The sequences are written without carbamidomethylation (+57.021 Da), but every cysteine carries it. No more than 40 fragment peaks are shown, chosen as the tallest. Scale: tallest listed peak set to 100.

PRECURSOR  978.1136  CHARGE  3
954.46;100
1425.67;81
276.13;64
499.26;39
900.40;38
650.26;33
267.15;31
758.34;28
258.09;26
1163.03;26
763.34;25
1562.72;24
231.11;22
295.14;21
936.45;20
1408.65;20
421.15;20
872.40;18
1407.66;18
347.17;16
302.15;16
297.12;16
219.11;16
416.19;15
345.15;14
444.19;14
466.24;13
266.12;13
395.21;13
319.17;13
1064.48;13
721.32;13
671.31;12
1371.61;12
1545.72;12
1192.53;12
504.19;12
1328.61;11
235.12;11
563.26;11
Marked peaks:
499.26 → y4+
671.31 → y6+
758.34 → y7+
954.46 → y9+
1328.61 → y12+
1425.67 → y13+
1562.72 → y14+
1163.03 → y20++
276.13 → b3+
936.45 → y9-H2O+
1407.66 → y13-H2O+
1408.65 → y13-NH3+
219.11 → internal AF
235.12 → internal HP
258.09 → internal PC
266.12 → internal HQ
267.15 → internal FF-CO
295.14 → internal FF
421.15 → internal PCY
650.26 → internal PCYTQ
763.34 → internal PCYTQI
Peptide candidates: {"GAFFANPCYTQIHPTCIPVSGDHQSK": "probable, 90%"}
Formula: C129H190N36O39S2; Monoisotopic mass: 2931.3432 Da; Bond coverage: 9 of 25; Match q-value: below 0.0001; Protein: succinate dehydrogenase (Fjoh_0676, A5FM52); Protein's organism: Flavobacterium johnsoniae; Measured neutral mass: 2931.319 Da

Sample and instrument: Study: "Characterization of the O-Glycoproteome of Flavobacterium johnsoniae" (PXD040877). The biological material was derived from Flavobacterium johnsoniae UW101. Experimental condition: strain: UW101; material: soluble fraction; extract: SDS-PAGE gel bands, trypsin digest. Cleaved with trypsin. Data were collected on Orbitrap Fusion Lumos.